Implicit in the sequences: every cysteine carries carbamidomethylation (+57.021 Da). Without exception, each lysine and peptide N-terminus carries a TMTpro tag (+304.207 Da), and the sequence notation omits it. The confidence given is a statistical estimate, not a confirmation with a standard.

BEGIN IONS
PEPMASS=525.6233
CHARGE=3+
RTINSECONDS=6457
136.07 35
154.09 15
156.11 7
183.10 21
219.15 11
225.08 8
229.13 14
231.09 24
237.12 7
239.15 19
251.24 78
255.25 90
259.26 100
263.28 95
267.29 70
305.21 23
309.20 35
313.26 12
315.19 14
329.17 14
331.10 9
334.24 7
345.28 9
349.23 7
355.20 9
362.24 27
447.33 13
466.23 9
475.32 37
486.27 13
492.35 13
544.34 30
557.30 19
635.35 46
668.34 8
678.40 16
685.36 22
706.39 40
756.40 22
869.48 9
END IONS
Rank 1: GIQASESYLFR, probability 0.90
Share of listed intensity explained: 13%
Residues the ladder does not order: Q3-E6, S7-R11
Marked peaks:
  475.32 b2
  362.24 b1
  305.21 cleaved tag
  685.36 y5
  447.33 a2
  668.34 y5-NH3
  334.24 a1

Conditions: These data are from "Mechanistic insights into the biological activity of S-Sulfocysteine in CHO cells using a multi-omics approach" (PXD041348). Sample: Cricetulus griseus. The sample: run type: fraction series; strain: CHO-K1 GS; material: cells; extract: tryptic peptides, high pH reversed-phase fraction; fraction: fraction 3. Peptides were produced with trypsin as the protease. The instrument used was timsTOF Pro.